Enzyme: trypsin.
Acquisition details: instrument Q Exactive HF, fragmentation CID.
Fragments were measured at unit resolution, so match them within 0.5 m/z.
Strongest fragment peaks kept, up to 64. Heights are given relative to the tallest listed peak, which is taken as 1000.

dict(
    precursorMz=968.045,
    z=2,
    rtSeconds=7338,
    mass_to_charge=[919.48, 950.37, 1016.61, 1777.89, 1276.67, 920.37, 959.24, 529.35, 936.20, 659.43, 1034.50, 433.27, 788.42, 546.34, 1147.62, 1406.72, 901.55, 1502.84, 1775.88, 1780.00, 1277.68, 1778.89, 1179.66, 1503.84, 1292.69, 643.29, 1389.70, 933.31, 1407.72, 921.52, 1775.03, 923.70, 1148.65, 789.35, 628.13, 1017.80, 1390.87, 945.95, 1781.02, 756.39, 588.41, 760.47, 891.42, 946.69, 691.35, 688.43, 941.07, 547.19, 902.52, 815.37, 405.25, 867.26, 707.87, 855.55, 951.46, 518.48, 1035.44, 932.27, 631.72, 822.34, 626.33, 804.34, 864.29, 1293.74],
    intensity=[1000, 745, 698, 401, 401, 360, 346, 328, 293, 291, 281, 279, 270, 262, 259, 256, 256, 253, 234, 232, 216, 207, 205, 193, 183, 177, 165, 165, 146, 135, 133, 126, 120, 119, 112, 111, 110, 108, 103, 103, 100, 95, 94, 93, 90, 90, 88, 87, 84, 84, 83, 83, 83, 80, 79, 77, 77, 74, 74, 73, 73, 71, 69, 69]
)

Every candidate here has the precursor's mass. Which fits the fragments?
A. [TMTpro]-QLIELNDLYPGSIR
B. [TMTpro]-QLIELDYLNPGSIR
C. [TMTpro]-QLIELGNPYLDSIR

Result: B, [TMTpro]-QLIELDYLNPGSIR. Ion matches (b and y): 14 for A, 18 for B and 10 for C.

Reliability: 99%
Fragment annotation: y8 (919.48), b6 (1016.61), y11 (1276.67), y8 M+1 (920.37), precursor-H2O++ (959.24), y5 (529.35), b3 (659.43), y9 (1034.50), b1 (433.27), b4 (788.42), b2 (546.34), y10 (1147.62), b9 (1406.72), b5 (901.55), y13 (1502.84), y11 M+1 (1277.68), b7 (1179.66), b10 (1503.84), b8 (1292.69), y6 (643.29), y12 (1389.70), b9 M+1 (1407.72), y10 M+1 (1148.65), b4 M+1 (789.35), b6 M+1 (1017.80), y12 M+1 (1390.87), y7 (756.39), a4 (760.47), b2 M+1 (547.19), b5 M+1 (902.52), a1 (405.25), a2 (518.48), y9 M+1 (1035.44), y6-NH3 (626.33), b8 M+1 (1293.74)